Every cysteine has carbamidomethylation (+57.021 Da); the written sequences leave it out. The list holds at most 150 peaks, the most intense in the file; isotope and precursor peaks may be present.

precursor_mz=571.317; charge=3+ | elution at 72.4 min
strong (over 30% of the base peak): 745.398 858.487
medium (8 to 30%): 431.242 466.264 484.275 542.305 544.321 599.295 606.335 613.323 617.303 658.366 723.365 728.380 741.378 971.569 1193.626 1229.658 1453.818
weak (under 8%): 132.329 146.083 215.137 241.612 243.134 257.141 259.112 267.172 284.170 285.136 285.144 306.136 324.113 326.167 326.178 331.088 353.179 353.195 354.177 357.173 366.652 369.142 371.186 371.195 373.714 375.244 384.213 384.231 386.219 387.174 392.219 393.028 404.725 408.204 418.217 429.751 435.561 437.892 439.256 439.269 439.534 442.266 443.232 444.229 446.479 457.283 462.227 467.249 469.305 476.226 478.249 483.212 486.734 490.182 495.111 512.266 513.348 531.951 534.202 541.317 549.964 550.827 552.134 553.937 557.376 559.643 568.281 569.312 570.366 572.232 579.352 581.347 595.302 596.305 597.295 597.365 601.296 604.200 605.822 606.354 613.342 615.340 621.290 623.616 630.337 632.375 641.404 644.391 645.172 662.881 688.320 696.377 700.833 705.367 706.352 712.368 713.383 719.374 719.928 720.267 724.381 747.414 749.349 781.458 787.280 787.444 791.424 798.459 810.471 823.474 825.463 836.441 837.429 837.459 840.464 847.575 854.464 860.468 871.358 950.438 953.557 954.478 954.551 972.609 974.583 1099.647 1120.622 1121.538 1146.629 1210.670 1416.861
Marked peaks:
243.134 → int(EI)
257.141 → int(FH-CO)
284.170 → y2
285.136 → int(FH)
353.179 → b3-H2O
371.195 → b3
429.751 → y7(2+)
431.242 → y3
442.266 → int(QLLS)
466.264 → b4-H2O
467.249 → b4-NH3
484.275 → b4
512.266 → int(NIFH)
541.317 → y9-H2O(2+)
544.321 → y4
595.302 → b5-H2O
596.305 → b5-H2O iso1
605.822 → y10-H2O(2+)
606.335 → y10-NH3(2+)
613.323 → b5
658.366 → y5
662.881 → y11-NH3(2+)
713.383 → a6
723.365 → b6-H2O
728.380 → y6-NH3
741.378 → b6
745.398 → y6
836.441 → b7-H2O
837.429 → b7-NH3
840.464 → y7-H2O
854.464 → b7
858.487 → y7
953.557 → y8-H2O
971.569 → y8
1099.647 → y9
1210.670 → y10-H2O
Plausible peptides: {"QEIIEQLLSNIFHK": "99%"}
Formula: C78H126N20O23
Intensity explained: 47%
Bonds covered: 10 of 13
Protein match: Serine/threonine-protein phosphatase 6 regulatory subunit 3 (PPP6R3, Q5H9R7)
Location: 245-258
Protein's organism: Homo sapiens
Neutral mass: 1710.929 Da
Order not shown by the fragments: Q1-I3, H13-K14

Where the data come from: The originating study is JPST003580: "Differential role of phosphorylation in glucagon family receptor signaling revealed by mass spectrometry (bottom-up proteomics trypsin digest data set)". Taxonomy: Homo sapiens. Sample conditions: strain: FreeStyle 293-F; material: cells; treatment: vehicle (DMSO); time: 10 min. The digesting enzyme was trypsin.